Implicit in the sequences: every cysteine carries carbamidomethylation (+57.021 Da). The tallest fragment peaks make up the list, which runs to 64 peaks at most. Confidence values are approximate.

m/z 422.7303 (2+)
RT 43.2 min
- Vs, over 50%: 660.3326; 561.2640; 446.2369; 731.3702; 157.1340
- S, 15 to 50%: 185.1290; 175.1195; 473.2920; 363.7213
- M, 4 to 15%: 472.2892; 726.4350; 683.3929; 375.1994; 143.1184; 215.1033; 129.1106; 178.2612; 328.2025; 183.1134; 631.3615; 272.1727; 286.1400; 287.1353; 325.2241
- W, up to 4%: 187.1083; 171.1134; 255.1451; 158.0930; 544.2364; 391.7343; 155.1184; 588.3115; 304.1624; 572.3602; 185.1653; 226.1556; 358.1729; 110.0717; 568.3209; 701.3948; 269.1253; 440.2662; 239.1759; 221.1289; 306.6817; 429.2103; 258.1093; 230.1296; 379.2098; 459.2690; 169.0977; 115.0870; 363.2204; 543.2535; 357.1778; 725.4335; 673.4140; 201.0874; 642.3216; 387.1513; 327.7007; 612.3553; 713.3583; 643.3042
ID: LAVDAAER
Match probability: 99%
Modifications: none
Formula: C35H61N11O13
Theoretical neutral mass: 843.4450 Da
Share of listed intensity explained: 75%
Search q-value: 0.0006
Protein: Cell division protein FtsA (ftsA, Q2K6C7)
Location: 88-95
Organism: Rhizobium etli
Stretches of unproven order: none
Labelled peaks: 660.33: y(6)+; 561.26: y(5)+; 446.24: y(4)+; 731.37: y(7)+; 157.13: a(2)+; 185.13: b(2)+; 175.12: y(1)+; 375.20: y(3)+; 143.12: int. AV-CO; 215.10: int. VD; 286.14: int. AVD; 287.14: y(2)-NH3+; 187.11: int. VD-CO; 171.11: int. AV; 158.09: y(1)-NH3+; 544.24: y(5)-NH3+; 304.16: y(2)+; 358.17: y(3)-NH3+; 429.21: y(4)-NH3+; 258.11: int. DAA; 543.25: y(5)-H2O+; 357.18: int. AVDA; 201.09: int. AE; 642.32: y(6)-H2O+; 387.15: int. DAAE; 713.36: y(7)-H2O+; 643.30: y(6)-NH3+

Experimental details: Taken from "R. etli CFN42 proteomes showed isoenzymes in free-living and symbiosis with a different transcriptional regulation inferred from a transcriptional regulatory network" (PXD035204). The analysed material came from Rhizobium etli CFN 42. Sample conditions: strain: CFN42; material: free-living cells; setting: free-living culture; time: 6 h growth; medium: minimal medium with ammonium chloride and succinate. Digest: trypsin. Recorded with HCD fragmentation (instrument: LTQ).